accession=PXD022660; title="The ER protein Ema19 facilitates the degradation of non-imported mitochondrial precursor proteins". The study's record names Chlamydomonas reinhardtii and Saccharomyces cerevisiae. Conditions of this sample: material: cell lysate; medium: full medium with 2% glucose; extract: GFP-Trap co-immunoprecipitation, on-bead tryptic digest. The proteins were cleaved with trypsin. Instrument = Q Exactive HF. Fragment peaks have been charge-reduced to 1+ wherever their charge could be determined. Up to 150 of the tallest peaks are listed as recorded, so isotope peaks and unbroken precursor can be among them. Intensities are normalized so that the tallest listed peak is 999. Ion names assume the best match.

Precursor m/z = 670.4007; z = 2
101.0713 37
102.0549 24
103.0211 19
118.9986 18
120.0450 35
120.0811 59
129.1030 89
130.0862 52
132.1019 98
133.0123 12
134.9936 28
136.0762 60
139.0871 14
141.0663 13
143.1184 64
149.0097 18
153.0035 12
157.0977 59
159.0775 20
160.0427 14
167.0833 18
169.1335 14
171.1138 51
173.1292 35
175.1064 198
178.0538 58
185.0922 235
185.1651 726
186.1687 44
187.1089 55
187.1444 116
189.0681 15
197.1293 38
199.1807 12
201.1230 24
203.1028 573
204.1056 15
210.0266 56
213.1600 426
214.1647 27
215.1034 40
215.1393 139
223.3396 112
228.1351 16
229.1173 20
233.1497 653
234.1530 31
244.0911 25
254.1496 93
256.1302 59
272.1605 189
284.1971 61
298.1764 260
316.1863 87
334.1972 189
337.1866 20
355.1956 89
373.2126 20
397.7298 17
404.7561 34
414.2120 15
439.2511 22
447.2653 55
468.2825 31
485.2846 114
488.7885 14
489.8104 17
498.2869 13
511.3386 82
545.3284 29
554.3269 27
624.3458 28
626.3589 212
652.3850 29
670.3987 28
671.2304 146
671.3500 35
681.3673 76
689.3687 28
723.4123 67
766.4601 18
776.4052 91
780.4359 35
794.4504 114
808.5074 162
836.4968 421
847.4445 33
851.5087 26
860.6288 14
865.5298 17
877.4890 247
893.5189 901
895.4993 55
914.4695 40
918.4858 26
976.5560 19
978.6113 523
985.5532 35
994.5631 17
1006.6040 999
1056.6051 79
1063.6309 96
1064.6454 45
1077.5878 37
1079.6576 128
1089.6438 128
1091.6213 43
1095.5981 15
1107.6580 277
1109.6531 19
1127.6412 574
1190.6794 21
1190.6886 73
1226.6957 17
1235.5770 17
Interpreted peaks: 132.1019 [y1]; 143.1184 [int. VA-CO]; 171.1138 [int. VA]; 175.1064 [int. TT-CO]; 185.0922 [int. TT-H2O]; 185.1651 [a2]; 186.1687 [a2 iso1]; 203.1028 [int. TT]; 204.1056 [int. TT iso1]; 213.1600 [b2]; 214.1647 [b2 iso1]; 215.1393 [y2-H2O]; 233.1497 [y2]; 234.1530 [y2 iso1]; 254.1496 [int. GIT-H2O]; 272.1605 [int. GIT]; 284.1971 [b3]; 316.1863 [y3-H2O]; 334.1972 [y3]; 414.2120 [int. AARD]; 447.2653 [b9 2+]; 511.3386 [b5]; 545.3284 [b11-H2O 2+]; 554.3269 [b11 2+]; 626.3589 [b6]; 670.3987 [precursor 2+]; 723.4123 [b7]; 808.5074 [a8]; 836.4968 [b8]; 865.5298 [a9]; 893.5189 [b9]; 978.6113 [a10]; 1006.6040 [b10]; 1056.6051 [y10]; 1079.6576 [a11]; 1089.6438 [b11-H2O]; 1107.6580 [b11]; 1127.6412 [y11]; 1190.6886 [b12-H2O]; 1226.6957 [y12]
Top candidate: IVAARDPIGITTL (secure, 99%)
Mods: none
Chemical formula: C60H106N16O18
Theoretical neutral mass: 1338.7871 Da
Error: -0.2 ppm
Share of listed intensity explained: 72%
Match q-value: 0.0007
Taxon: Saccharomyces cerevisiae
Precursor neutral mass: 1338.787 Da
Cleavage: one end was not made by the enzyme
Residues the ladder does not order: A4-R5